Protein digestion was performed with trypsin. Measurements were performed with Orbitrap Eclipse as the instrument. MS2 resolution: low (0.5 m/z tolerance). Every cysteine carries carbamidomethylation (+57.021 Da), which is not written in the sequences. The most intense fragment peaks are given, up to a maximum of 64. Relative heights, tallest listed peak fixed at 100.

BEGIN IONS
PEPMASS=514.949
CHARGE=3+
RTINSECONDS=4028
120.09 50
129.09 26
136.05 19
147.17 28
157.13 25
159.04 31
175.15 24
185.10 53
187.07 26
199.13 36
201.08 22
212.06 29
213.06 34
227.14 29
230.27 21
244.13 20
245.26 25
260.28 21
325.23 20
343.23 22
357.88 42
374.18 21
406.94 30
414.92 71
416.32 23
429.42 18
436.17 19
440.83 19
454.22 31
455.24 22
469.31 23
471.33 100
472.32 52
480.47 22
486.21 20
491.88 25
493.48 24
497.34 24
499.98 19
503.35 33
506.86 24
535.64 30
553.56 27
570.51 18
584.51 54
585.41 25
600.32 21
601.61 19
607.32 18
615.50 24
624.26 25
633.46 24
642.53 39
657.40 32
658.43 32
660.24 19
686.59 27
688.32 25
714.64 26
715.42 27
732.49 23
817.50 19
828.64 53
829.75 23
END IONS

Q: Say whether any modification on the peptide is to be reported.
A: Yes, the peptide bears oxidation on M2.

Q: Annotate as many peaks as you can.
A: imm. F = 120.09, y(1)+ = 147.17, b(2)-H2O+ = 244.13, y(2)+ = 260.28, y(3)+ = 374.18, b(7)++ = 406.94, y(7)++ = 414.92, y(4)+ = 471.33, b(8)++ = 480.47, b(4)+ = 503.35, y(5)+ = 584.51, b(5)+ = 600.32, b(11)++ = 642.53, b(6)+ = 715.42, y(7)+ = 828.64, y(7)+ 13C = 829.75

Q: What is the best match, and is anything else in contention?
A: {"NM(+15.99)KLPDPFLPNLK": "secure"}

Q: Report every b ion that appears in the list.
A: b4, b5, b6, b7, b8 and b11.

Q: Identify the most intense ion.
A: m/z 471.33 is y(4)+: the last 4 residues (PNLK), charge 1+.